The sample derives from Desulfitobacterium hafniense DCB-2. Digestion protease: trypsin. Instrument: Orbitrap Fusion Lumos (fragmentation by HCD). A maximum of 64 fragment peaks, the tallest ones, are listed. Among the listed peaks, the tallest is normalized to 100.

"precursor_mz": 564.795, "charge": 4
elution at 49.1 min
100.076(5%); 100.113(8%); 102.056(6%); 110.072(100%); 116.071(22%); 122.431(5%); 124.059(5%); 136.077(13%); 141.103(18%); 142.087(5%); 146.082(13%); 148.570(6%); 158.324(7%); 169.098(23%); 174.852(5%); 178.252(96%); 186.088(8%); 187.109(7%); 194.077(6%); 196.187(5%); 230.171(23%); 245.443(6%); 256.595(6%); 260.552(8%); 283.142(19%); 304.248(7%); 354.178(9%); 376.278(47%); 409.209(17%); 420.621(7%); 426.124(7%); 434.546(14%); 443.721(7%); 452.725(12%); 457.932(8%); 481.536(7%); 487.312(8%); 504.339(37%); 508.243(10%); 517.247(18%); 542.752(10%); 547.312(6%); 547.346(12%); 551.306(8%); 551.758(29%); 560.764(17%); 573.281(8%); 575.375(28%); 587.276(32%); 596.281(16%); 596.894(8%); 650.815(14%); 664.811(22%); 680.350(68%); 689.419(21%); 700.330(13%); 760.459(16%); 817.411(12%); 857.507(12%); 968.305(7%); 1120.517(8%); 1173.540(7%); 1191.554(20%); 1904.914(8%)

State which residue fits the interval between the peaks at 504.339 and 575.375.
The gap equals 71.036 and corresponds to alanine (A), which has a residue mass of 71.037.

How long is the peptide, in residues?
Peptide length = 17 residues.

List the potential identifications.
(tmt)-TAYDHSQ(deam)SAHAPANAQK(tmt), probability 0.99

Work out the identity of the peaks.
376.278 = y1 +K(tmt), 504.339 = y2 +Q, 575.375 = y3 +A, 689.419 = y4 +N, 760.459 = y5 +A, 857.507 = y6 +P, 680.350 = b4, 817.411 = b5 +H, 409.209 = b5++, 452.725 = b6++ +S, 517.247 = b7++ +Q(deam), 1120.517 = b8 +S, 560.764 = b8++, 1191.554 = b9 +A, 596.281 = b9++, 664.811 = b10++ +H, 700.330 = b11++ +A, 487.312 = y2-NH3, 547.312 = b3-H2O, 443.721 = b6-H2O++, 508.243 = b7-H2O++, 551.758 = b8-H2O++, 1173.540 = b9-H2O, 587.276 = b9-H2O++, 141.103 = internal-AP-CO, 169.098 = internal-AP, 186.088 = internal-AN, 283.142 = internal-PAN, 354.178 = internal-APAN, 110.072 = imm(H), 136.077 = imm(Y), 230.171 = tag ion

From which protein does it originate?
Tail fiber protein (Dhaf_4815, B8FZ58), residues 148 to 164.

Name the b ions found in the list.
b4, b5, b6, b7, b8, b9, b10 and b11.

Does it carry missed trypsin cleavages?
No missed sites.

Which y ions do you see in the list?
y1, y2, y3, y4, y5 and y6.